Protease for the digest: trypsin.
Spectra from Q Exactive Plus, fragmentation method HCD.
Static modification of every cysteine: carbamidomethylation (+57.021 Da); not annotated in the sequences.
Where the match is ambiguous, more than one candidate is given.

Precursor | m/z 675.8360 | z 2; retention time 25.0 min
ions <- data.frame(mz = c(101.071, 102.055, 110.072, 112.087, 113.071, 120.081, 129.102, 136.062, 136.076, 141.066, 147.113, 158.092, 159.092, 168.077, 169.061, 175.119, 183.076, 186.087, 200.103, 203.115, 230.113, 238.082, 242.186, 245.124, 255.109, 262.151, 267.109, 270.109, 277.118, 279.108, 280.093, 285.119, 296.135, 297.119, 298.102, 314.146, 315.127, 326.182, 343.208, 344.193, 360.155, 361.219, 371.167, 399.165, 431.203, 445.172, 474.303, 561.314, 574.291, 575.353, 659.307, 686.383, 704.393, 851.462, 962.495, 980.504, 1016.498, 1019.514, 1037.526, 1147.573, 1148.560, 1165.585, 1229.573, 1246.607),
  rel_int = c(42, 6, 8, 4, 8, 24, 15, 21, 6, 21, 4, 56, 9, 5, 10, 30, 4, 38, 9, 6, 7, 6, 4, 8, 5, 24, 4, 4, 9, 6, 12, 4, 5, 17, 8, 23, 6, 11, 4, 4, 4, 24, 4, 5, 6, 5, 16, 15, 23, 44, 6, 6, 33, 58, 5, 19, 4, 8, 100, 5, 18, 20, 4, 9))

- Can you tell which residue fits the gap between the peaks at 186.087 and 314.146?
  Peak-to-peak difference 128.059; matches glutamine (Q), residue mass 128.059.

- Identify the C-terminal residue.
  R, that is, arginine.

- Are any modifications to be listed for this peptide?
  No, there is none to report.

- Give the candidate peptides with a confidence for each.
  {"NAQGEFETIVSR": 0.99}

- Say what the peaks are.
  - Imm-Q, 101.071
- Imm-E, 102.055
- Imm-R-NH3, 112.087
- Imm-F, 120.081
- a2, 158.092
- b2-H2O, 168.077
- b2-NH3, 169.061
- y1, 175.119
- b2, 186.087
- internal AQ, 200.103
- y2-NH3, 245.124
- y2, 262.151
- internal EF, 277.118
- b3-H2O, 296.135
- b3-NH3, 297.119
- b3, 314.146
- y3-H2O, 343.208
- y3-NH3, 344.193
- y3, 361.219
- b4, 371.167
- y4, 474.303
- y10-H2O++, 574.291
- y5, 575.353
- y6-H2O, 686.383
- y6, 704.393
- y7, 851.462
- y8-H2O, 962.495
- y8, 980.504
- y9-H2O, 1019.514
- y9, 1037.526
- y10-H2O, 1147.573
- y10-NH3, 1148.560
- y10, 1165.585

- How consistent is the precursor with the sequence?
  The calculated m/z comes out at 675.8360, for an error of -0.1 ppm.

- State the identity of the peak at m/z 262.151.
  m/z 262.151 is due to y2, that is, the last 2 residues (SR), charge 1+.